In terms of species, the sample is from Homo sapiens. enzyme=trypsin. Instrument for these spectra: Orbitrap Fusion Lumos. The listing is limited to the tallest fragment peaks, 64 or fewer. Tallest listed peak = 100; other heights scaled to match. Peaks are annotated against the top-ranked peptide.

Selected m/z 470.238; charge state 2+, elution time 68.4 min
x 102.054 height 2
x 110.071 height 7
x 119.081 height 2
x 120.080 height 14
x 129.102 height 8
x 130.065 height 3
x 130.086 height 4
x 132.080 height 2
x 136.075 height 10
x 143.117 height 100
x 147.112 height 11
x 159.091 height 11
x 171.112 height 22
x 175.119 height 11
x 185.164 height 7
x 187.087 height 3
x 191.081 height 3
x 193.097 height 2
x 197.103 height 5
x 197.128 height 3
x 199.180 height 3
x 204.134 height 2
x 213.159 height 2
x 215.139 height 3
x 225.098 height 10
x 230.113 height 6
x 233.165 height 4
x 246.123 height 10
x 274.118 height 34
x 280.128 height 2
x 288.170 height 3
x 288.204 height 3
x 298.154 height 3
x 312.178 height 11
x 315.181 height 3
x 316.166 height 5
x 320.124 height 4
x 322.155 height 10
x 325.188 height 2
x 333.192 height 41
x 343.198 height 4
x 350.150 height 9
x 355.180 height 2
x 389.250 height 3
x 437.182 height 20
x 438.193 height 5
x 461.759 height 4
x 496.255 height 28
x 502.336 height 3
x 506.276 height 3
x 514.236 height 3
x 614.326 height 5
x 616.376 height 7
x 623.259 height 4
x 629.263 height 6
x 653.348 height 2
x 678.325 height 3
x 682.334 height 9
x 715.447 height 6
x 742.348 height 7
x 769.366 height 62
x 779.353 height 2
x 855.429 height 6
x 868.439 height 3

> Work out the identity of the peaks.
m/z 147.11: y1 +K
m/z 333.19: y2 +W
m/z 496.26: y3 +Y
m/z 682.33: y4 +W
m/z 769.37: y5 +S
m/z 868.44: y6 +V
m/z 171.11: b2 +AV
m/z 129.10: y1-H2O
m/z 130.09: y1-NH3
m/z 315.18: y2-H2O
m/z 316.17: y2-NH3
m/z 143.12: a2
m/z 246.12: SW-CO internal
m/z 274.12: SW internal
m/z 322.16: WY-CO internal
m/z 350.15: WY internal
m/z 437.18: SWY internal
m/z 623.26: SWYW internal
m/z 136.08: imm Y
m/z 159.09: imm W

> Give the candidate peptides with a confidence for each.
* AVSWYWK (confidence 99%)

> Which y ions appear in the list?
y1, y2, y3, y4, y5 and y6.

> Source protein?
Sodium- and chloride-dependent transporter XTRP3 (SLC6A20, Q9NP91), residues 500 to 506.

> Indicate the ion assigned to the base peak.
The peak at m/z 143.117 comes from a2, that is, the first 2 residues (AV), charge 1+, minus CO.